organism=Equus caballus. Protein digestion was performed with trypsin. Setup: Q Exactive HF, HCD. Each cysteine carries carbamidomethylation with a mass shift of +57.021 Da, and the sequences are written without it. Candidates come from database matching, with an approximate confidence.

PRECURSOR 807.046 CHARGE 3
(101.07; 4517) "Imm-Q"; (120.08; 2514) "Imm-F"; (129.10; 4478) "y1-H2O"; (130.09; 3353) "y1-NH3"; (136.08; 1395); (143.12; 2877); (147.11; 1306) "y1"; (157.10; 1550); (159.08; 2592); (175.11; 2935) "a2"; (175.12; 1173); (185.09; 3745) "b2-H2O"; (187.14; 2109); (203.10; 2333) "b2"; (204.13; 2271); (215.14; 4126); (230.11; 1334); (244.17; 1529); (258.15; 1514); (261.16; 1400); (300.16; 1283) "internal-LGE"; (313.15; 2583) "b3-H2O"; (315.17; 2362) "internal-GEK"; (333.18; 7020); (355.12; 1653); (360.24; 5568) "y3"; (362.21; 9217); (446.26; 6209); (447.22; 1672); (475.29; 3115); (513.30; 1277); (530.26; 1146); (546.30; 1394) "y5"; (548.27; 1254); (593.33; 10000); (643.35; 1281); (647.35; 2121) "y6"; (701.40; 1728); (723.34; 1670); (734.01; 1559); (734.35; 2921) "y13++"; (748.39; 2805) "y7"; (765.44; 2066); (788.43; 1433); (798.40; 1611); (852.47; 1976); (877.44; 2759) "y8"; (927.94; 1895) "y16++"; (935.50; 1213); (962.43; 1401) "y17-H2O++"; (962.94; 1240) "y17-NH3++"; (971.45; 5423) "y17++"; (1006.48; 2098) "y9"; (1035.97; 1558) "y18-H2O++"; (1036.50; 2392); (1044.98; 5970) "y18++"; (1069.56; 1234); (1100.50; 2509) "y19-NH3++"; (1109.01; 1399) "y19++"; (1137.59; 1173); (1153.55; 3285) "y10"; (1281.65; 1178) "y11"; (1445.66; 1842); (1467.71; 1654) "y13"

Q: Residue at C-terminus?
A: Lysine (K).

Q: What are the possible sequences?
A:
1. TTQFSCNLGEKFEETTADGRK | 99%

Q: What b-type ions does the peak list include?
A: b2.